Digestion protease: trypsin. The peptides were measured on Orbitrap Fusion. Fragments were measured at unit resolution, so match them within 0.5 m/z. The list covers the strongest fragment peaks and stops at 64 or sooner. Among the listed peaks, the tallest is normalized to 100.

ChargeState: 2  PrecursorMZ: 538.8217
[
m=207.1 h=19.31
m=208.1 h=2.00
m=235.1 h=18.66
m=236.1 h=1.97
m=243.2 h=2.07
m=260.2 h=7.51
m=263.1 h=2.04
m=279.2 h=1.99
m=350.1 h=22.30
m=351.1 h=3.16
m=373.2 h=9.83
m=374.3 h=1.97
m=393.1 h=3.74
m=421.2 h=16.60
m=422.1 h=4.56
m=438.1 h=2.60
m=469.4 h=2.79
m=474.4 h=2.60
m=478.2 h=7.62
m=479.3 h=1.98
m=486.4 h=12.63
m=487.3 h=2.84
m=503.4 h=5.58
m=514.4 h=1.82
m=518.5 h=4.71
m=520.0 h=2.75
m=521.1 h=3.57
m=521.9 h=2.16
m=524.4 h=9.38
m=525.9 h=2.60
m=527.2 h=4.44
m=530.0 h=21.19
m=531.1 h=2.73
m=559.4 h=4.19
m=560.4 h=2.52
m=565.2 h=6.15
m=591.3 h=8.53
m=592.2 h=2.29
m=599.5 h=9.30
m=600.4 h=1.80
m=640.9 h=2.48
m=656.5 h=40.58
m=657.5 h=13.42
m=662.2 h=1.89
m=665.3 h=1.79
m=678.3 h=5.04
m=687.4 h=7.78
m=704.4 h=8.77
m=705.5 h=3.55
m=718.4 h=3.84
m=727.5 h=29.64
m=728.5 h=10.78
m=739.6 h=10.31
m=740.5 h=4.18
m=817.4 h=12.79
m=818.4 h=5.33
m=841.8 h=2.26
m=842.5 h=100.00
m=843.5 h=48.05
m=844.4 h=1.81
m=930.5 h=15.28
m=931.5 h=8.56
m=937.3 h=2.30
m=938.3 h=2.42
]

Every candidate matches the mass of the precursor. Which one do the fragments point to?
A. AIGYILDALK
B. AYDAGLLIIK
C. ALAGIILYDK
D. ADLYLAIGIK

Candidate B. Matched b and y ions: 6 for A, 16 for B, 2 for C and 4 for D.

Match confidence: very strong, 99%
Ion assignments:
| m/z | ion |
|---|---|
| 207.1 | a2 |
| 235.1 | b2 |
| 243.2 | y2-17 |
| 260.2 | y2 |
| 350.1 | b3 |
| 351.1 | b3 isotope |
| 373.2 | y3 |
| 374.3 | y3 isotope |
| 393.1 | a4 |
| 421.2 | b4 |
| 422.1 | b4 isotope |
| 469.4 | y4-17 |
| 478.2 | b5 |
| 479.3 | b5 isotope |
| 486.4 | y4 |
| 487.3 | y4 isotope |
| 503.4 | y9^2 |
| 530.0 | prec-18^2 |
| 591.3 | b6 |
| 592.2 | b6 isotope |
| 599.5 | y5 |
| 600.4 | y5 isotope |
| 656.5 | y6 |
| 657.5 | y6 isotope |
| 704.4 | b7 |
| 705.5 | b7 isotope |
| 727.5 | y7 |
| 728.5 | y7 isotope |
| 817.4 | b8 |
| 818.4 | b8 isotope |
| 842.5 | y8 |
| 843.5 | y8 isotope |
| 930.5 | b9 |
| 931.5 | b9 isotope |